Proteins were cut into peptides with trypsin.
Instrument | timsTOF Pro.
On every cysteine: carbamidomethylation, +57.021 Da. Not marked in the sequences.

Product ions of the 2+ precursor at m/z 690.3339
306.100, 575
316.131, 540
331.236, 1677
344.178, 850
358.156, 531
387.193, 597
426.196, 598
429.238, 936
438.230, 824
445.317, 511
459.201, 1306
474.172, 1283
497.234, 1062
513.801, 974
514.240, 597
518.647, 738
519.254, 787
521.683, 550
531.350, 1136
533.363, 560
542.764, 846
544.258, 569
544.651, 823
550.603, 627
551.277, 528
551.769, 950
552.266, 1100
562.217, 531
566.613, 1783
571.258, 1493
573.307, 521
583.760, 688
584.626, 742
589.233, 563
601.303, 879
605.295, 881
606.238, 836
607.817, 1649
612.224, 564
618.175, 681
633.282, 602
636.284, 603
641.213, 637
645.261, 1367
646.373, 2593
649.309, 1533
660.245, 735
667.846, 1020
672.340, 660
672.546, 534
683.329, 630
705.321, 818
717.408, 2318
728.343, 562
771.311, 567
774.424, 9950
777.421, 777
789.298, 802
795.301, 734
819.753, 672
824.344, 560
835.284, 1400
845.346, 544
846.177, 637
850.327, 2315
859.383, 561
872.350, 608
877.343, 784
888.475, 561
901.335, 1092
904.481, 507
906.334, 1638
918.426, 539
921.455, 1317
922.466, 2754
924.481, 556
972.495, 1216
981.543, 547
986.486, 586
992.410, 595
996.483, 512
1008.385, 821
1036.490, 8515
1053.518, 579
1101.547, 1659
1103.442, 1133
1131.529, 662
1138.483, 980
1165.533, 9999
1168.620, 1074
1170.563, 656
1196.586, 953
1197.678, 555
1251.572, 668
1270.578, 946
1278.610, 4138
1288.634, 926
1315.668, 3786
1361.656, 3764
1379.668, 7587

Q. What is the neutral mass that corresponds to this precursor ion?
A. The calculation (m/z − 1.00728) × 2 returns 1378.653 Da.

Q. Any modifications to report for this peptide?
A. Yes. Modification(s): oxidation on M5.

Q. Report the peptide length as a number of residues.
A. Peptide length = 13 residues.

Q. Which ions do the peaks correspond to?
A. 1165.53 = y11+ | 774.42 = y8+ | 1036.49 = y10+ | 1379.67 = precursor+ | 1278.61 = y12+ | 646.37 = y6+ | 717.41 = y7+ | 331.24 = y3+ | 645.26 = b6-H2O+ | 921.46 = y9+ | 459.20 = b4+ | 972.50 = y10-CH4SO+ | 531.35 = y5+ | 344.18 = b3+ | 606.24 = b5+ | 872.35 = b9-CH4SO+ | 358.16 = internal LED

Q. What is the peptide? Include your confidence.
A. TLEDM[+15.9949]GADSIAIK
Confidence: 0.99

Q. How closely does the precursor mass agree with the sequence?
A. theoretical_mz=690.3398; error=-8.5 ppm.

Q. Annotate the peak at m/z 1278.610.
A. m/z 1278.610 is y12+: the last 12 residues (LEDMGADSIAIK), charge 1+.